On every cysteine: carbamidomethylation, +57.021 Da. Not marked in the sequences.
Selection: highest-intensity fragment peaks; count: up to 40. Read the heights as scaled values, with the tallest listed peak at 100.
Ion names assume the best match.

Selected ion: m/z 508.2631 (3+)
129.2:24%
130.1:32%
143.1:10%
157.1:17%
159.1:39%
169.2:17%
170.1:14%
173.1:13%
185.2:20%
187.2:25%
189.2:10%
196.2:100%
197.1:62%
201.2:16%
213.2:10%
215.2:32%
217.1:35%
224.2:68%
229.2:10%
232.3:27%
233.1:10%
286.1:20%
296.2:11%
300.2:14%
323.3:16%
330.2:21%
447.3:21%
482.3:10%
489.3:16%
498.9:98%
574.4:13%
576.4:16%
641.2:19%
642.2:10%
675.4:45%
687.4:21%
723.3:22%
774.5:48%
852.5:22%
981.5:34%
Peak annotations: {"y4": 447.3, "y4++": 224.2, "y5 +E": 576.4, "y6 +F": 723.3, "y7 +E": 852.5, "y8 +E": 981.5, "b2 +IS": 201.2, "b3 +E": 330.2, "y1-H2O": 157.1, "y2-NH3": 286.1, "y8-H2O++": 482.3, "a2": 173.1}
Match: ISELVEEFESGKR
Confidence in the match: 0.99
Runners-up: none in contention
Formula: C66H107N17O24 | Calculated monoisotopic mass: 1521.7675 Da | Precursor mass error: -0.0 ppm | Cleavages seen: 7 of 12 | Neutral mass: 1521.767 Da | Order taken from the database: I1-S2, L4-V5, S10-R13

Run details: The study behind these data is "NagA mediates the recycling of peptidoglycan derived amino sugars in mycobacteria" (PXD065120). The biological source of the sample is Mycolicibacterium smegmatis. Digested with trypsin. Instrument | Orbitrap Fusion. Fragments were measured at unit resolution, so match them within 0.5 m/z.